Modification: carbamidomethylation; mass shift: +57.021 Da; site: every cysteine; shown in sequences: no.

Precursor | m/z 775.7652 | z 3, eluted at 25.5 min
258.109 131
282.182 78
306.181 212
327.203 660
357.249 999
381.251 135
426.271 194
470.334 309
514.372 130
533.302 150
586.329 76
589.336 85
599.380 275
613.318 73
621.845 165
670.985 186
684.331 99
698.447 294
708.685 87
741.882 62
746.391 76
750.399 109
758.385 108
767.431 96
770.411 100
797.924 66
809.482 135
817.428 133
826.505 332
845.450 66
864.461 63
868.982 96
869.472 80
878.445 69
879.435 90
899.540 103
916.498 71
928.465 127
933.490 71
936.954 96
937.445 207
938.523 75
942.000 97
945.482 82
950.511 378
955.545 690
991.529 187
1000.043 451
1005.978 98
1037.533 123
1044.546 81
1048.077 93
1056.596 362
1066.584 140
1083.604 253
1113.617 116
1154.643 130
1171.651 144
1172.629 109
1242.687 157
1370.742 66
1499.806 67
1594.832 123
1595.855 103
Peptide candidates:
- VNIVYK(me)PATGNAQEQVELPLK | fairly high
Mods: methylation on K6 | Elemental formula: C105H173N27O32 | Calculated monoisotopic mass: 2324.2740 Da | Backbone bonds with an ion: 15 of 20
Annotation: 258.109 [int(QE)], 306.181 [int(YK(me))], 327.203 [b3], 357.249 [y3], 426.271 [b4], 470.334 [y4], 533.302 [y9-H2O++], 586.329 [b11++], 589.336 [b5], 599.380 [y5], 621.845 [b12++], 698.447 [y6], 741.882 [b14-NH3++], 750.399 [b14++], 797.924 [y15++], 809.482 [y7-NH3], 826.505 [y7], 868.982 [y16++], 899.540 [b8], 938.523 [y8-NH3], 942.000 [y17-NH3++], 950.511 [y17++], 955.545 [y8], 991.529 [y18-NH3++], 1000.043 [y18++], 1048.077 [y19-NH3++], 1056.596 [y19++], 1066.584 [y9-NH3], 1083.604 [y9], 1113.617 [y20++], 1154.643 [y10], 1171.651 [b11], 1242.687 [b12], 1370.742 [b13], 1499.806 [b14], 1594.832 [y15]

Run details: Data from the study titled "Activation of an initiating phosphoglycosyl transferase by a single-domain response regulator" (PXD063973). This one is from Myxococcus xanthus DK 1622. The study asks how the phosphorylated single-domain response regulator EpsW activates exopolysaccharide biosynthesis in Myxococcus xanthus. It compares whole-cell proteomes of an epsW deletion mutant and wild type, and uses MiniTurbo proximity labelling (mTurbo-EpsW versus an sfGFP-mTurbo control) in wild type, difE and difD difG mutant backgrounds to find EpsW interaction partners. The sample: strain: DK1622 background; material: cells. Protease used: trypsin. Measured on Orbitrap Exploris 480 (HCD).